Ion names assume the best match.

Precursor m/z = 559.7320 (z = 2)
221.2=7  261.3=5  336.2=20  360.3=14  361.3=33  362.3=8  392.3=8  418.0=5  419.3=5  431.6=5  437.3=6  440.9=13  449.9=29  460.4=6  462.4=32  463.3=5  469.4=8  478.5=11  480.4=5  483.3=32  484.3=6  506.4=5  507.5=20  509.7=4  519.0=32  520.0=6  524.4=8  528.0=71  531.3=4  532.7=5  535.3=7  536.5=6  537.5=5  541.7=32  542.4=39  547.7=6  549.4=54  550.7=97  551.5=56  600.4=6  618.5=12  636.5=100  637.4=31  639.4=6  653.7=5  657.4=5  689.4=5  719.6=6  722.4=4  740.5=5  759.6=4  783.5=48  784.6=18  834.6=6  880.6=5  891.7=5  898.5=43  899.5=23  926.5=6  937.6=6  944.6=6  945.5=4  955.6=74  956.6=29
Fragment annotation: 361.3 y2 +WR, 462.4 y3 +T, 549.4 y4 +S, 636.5 y5 +S, 783.5 y6 +M[Oxidation], 392.3 y6++, 898.5 y7 +D, 449.9 y7++, 955.6 y8 +G, 478.5 y8++, 221.2 b2 +YG, 336.2 b3 +D, 483.3 b4 +M[Oxidation], 657.4 b6 +SS, 944.6 b8 +TW, 531.3 y4-H2O, 618.5 y5-H2O, 440.9 y7-H2O++, 937.6 y8-H2O, 469.4 y8-H2O++, 639.4 b6-H2O, 740.5 b7-H2O, 926.5 b8-H2O, 550.7 p-H2O++, 362.3 y2 isotope, 463.3 y3 isotope, 484.3 b4 isotope, 637.4 y5 isotope, 784.6 y6 isotope, 899.5 y7 isotope, 956.6 y8 isotope
Top candidate: YGDM[Oxidation]SSTWR
Confidence: firm
Monoisotopic mass: 1117.4499 Da; Bond coverage: 8 of 8

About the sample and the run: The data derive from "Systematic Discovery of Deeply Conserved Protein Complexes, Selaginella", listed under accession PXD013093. Material from Selaginella moellendorffii was analysed. The sample: run type: fraction series; material: green tissue; extract: native protein extract, size exclusion chromatography; fraction: SEC fraction 26. Proteolysis was carried out with trypsin. Spectra from Orbitrap Fusion Lumos. Fragments were measured at unit resolution, so match them within 0.5 m/z.